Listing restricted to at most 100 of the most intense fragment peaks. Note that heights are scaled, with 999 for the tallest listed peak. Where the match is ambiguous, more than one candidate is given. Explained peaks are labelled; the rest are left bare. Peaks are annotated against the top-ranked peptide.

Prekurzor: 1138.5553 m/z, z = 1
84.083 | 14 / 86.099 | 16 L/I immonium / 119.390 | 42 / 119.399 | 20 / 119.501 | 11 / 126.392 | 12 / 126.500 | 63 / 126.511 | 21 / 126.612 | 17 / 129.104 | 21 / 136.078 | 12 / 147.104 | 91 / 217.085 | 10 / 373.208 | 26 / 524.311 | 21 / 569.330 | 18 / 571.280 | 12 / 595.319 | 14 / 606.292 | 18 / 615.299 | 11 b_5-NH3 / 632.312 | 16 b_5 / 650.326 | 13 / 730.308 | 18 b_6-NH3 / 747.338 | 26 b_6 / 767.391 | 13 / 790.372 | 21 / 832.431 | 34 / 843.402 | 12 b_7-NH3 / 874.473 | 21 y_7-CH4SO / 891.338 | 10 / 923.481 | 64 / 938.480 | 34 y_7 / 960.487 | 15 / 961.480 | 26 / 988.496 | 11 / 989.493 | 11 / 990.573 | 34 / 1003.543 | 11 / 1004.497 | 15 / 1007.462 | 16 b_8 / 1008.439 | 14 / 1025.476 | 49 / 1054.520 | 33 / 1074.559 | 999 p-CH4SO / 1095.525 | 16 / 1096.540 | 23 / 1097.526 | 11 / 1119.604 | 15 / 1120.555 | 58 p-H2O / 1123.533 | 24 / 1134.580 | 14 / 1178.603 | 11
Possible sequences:
- AEFQRDIM[+15.9949]L (high)
Modifications: oxidation on M8
Elemental formula: C49H79N13O16S
Error: -0.7 ppm
Bonds covered: 4 of 8
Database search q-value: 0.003
Protein match: Bromodomain-containing protein 8 (BRD8, Q9H0E9)
Location: 770-778
Measured neutral mass: 1137.548 Da

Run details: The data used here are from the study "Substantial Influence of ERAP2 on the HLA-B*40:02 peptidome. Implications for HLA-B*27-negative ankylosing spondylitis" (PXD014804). The biological source of the sample is Homo sapiens. Experimental condition: strain: HMy2.C1R transfected with HLA-B*40:02; material: B lymphoblastoid cells; extract: HLA class I-bound peptides (W6/32 immunoaffinity, acid elution). The peptides were measured without protease digestion. Instrument: Q Exactive, HCD.